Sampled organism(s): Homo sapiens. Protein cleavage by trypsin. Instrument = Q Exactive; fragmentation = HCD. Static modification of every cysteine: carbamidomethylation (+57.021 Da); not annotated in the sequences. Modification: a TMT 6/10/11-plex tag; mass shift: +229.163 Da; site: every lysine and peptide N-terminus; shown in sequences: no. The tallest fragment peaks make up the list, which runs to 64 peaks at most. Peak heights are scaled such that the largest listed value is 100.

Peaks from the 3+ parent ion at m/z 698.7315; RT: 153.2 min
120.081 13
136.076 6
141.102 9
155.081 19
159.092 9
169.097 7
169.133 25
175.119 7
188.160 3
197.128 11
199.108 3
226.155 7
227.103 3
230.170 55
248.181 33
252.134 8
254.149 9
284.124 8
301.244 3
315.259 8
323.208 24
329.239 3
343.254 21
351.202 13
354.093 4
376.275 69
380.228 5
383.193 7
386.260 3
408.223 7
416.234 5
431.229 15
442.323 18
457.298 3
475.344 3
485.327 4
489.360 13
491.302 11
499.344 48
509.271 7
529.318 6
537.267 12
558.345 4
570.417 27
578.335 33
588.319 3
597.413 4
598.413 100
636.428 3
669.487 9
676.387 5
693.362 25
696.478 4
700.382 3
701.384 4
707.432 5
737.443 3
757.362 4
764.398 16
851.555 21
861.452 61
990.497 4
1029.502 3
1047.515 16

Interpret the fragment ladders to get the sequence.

The neutral mass is 2093.173 Da for the 3+ precursor at m/z 698.7315.

Take water plus a proton (19.018) as the start and read the y series from the C-terminus:
y1 376.275: +357.257 = K(+229.16)
y2 491.302: +115.027 = D
y3 578.335: +87.033 = S
y4 693.362: +115.027 = D
y5 764.398: +71.036 = A
y6 861.452: +97.054 = P
y7 990.497: +129.045 = E
y8 1047.515: +57.018 = G
MH+ minus the last y ion: 1046.66 = a stretch of undetermined residues

b ions: N-terminus first, starting mass one proton (1.007):
b1 343.254: +342.247 = L/I with the terminal +229.16
b2 442.323: +99.069 = V
b3 499.344: +57.021 = G
b4 598.413: +99.069 = V
b 851.555: +253.142 = a mass that would fit P + R

Across the two ladders, b 851.555 to the complement of y 1047.515: 196.12 = a mass that would fit P + V

Together the steps give LVGV<253.142><196.12>GEPADSDK, with each open stretch written as its mass. Read L as L or I.

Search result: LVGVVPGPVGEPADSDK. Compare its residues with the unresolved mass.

VPG accounts for the 253.142 gap (calc. 253.143).
PV accounts for the 196.12 gap (calc. 196.121).
The whole peptide comes to 2093.177 Da, against 2093.173 measured.

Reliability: firm
Ion assignments: 376.275 y1; 491.302 y2; 578.335 y3; 693.362 y4; 764.398 y5; 861.452 y6; 431.229 y6++; 990.497 y7; 1047.515 y8; 343.254 b1; 442.323 b2; 499.344 b3; 598.413 b4; 851.555 b7; 1029.502 y8-H2O; 315.259 a1; 570.417 a4; 141.102 int PA-CO; 155.081 int PG; 169.097 int PA; 169.133 int VP-CO; 197.128 int VP; 199.108 int EP-CO; 227.103 int EP; 252.134 int PGP; 254.149 int VPG; 284.124 int GEP; 351.202 int VPGP; 383.193 int PVGE; 408.223 int PGPVG; 537.267 int PGPVGE; 230.170 whole tag